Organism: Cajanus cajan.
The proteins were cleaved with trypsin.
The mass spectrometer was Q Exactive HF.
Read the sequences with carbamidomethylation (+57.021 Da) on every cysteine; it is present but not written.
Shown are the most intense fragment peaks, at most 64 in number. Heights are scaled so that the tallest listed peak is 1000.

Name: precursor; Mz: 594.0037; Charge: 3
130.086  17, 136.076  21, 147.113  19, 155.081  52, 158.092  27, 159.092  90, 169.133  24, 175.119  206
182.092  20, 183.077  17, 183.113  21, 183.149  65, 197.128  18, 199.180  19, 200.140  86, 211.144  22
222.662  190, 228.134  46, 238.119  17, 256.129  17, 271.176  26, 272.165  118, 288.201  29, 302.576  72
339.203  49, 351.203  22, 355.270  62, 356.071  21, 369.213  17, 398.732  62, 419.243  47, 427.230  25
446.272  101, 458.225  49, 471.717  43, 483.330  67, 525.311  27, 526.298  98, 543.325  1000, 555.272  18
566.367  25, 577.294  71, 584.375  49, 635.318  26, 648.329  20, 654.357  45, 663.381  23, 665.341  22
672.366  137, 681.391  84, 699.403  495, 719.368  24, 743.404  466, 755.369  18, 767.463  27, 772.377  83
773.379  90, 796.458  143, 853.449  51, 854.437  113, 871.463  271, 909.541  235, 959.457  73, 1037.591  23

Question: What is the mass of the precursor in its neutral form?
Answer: Mass (neutral) 1778.989 Da, computed as (m/z − 1.00728) × 3.

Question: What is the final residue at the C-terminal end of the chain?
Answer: R, that is, arginine.

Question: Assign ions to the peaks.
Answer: 175.12 y(1) +R; 288.20 y(2) +I; 446.27 y(4) +GT; 543.33 y(5) +P; 272.17 y(5)²⁺; 672.37 y(6) +E; 743.40 y(7) +A; 871.46 y(8) +Q; 355.27 b(3) +KLI; 483.33 b(5) +GA; 584.38 b(6) +T; 699.40 b(7) +D; 796.46 b(8) +P; 398.73 b(8)²⁺; 909.54 b(9) +L; 1037.59 b(10) +Q; 158.09 y(1)-NH3; 271.18 y(2)-NH3; 525.31 y(5)-H2O; 526.30 y(5)-NH3; 654.36 y(6)-H2O; 853.45 y(8)-H2O; 854.44 y(8)-NH3; 427.23 y(8)-H2O²⁺; 169.13 b(3)-H2O²⁺; 566.37 b(6)-H2O; 681.39 b(7)-H2O; 155.08 internal PG; 183.15 internal PL-CO; 211.14 internal PL; 238.12 internal PGT-H2O; 256.13 internal PGT; 339.20 internal PLQ; 369.21 internal PGTI

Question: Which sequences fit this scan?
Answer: KLIGATDPLQAEPGTIR
Certainty: 99%

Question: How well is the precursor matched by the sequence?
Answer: Error in ppm: +0.1 (calculated m/z 594.0036).